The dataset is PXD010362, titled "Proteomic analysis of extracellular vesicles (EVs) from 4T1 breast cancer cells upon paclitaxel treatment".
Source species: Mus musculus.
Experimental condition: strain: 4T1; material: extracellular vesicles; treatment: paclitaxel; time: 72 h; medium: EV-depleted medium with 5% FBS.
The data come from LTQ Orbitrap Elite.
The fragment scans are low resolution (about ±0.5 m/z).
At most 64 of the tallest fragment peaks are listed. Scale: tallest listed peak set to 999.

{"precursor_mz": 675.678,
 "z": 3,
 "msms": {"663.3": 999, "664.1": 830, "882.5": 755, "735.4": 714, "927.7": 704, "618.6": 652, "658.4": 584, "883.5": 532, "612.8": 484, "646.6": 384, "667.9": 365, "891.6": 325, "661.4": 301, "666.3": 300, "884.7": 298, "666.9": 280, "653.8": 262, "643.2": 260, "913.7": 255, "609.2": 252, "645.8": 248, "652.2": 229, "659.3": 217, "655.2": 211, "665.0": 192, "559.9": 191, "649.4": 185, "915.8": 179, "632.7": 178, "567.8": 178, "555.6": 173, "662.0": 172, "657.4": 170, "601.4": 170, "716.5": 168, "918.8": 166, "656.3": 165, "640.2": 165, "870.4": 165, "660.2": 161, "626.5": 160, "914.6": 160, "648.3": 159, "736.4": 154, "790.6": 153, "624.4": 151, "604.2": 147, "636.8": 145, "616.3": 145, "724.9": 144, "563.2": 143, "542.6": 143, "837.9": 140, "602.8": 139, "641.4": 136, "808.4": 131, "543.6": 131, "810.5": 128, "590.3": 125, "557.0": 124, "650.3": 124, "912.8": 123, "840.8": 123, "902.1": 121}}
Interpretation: not identified
Measured neutral mass: 2024.012 Da